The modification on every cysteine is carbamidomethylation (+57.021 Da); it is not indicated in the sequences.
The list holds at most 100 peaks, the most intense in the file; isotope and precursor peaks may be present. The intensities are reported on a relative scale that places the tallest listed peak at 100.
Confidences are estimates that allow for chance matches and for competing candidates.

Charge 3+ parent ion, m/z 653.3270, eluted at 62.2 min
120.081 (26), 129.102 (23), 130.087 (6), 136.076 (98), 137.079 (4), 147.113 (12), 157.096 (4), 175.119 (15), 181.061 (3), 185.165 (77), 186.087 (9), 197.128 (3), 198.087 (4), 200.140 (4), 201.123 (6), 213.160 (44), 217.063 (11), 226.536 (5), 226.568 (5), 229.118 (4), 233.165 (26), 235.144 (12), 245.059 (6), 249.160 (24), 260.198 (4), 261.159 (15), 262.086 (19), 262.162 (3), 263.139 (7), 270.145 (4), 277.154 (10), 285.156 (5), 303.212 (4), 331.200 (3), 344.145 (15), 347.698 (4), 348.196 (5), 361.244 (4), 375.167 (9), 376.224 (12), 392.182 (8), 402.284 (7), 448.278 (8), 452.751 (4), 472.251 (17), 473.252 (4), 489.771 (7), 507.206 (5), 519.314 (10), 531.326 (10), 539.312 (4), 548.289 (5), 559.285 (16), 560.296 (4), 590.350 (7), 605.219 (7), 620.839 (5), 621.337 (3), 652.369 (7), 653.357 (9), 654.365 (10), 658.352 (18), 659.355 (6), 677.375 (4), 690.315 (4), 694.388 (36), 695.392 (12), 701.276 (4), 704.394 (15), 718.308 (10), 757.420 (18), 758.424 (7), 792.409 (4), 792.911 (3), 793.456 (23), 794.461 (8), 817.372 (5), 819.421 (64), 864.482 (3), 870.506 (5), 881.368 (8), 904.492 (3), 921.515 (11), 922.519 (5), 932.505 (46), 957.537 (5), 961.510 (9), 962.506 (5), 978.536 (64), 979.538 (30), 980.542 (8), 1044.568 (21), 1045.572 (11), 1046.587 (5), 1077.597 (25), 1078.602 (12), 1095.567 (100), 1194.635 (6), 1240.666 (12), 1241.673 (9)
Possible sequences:
1. M[Oxidation]NIDDIYVGQVYEVKR (confidence 99%)
Modifications: oxidation on M1
Elemental formula: C86H136N22O28S
Calculated mass: 1956.9615 Da
Backbone bonds with an ion: 13 of 15
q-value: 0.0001
Taxon: Fervidobacterium pennivorans
Measured neutral mass: 1956.959 Da
Residues whose order the peaks leave open: M1-N2
Assigned peaks:
* 136.08 = immonium Y
* 137.08 = immonium Y isotope
* 175.12 = y1
* 198.09 = b2-CH4SO
* 245.06 = b2-NH3
* 262.09 = b2
* 285.16 = VGQ internal
* 303.21 = y2
* 344.15 = IDD internal
* 347.70 = y5 2+
* 375.17 = b3
* 376.22 = IYV internal
* 392.18 = DIY internal
* 402.28 = y3
* 452.75 = y7-NH3 2+
* 489.77 = y8 2+
* 507.21 = DDIY internal
* 531.33 = y4
* 539.31 = y9 2+
* 605.22 = b5
* 620.84 = y10 2+
* 621.34 = y10 2+ isotope
* 677.38 = y11 2+
* 690.32 = a6
* 694.39 = y5
* 695.39 = y5 isotope
* 701.28 = b6-NH3
* 718.31 = b6
* 792.41 = y13 2+
* 792.91 = y13 2+ isotope
* 793.46 = y6
* 794.46 = y6 isotope
* 817.37 = b7-CH4SO
* 881.37 = b7
* 904.49 = y7-NH3
* 921.52 = y7
* 922.52 = y7 isotope
* 961.51 = y8-NH3
* 962.51 = y8-NH3 isotope
* 978.54 = y8
* 979.54 = y8 isotope
* 980.54 = y8 2nd isotope
* 1077.60 = y9
* 1078.60 = y9 isotope
* 1240.67 = y10
* 1241.67 = y10 isotope
Another precursor seems to contribute: FLSSLVVSPNGGK [z=2] - y1 147.11, b2 261.16, y5 472.25, y6 559.29, y7 658.35, y8 757.42, y9 870.51, y10 957.54, b10 1044.57

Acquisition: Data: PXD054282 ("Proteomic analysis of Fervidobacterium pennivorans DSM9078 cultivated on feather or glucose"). Sampled organism(s): Fervidobacterium pennivorans DSM 9078. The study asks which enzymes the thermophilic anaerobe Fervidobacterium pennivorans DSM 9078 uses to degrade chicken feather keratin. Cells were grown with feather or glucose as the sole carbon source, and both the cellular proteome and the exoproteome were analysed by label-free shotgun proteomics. The sample: strain: DSM 9078; genome: CP003260. The digesting enzyme was trypsin. Instrument for these spectra: Orbitrap Exploris 480.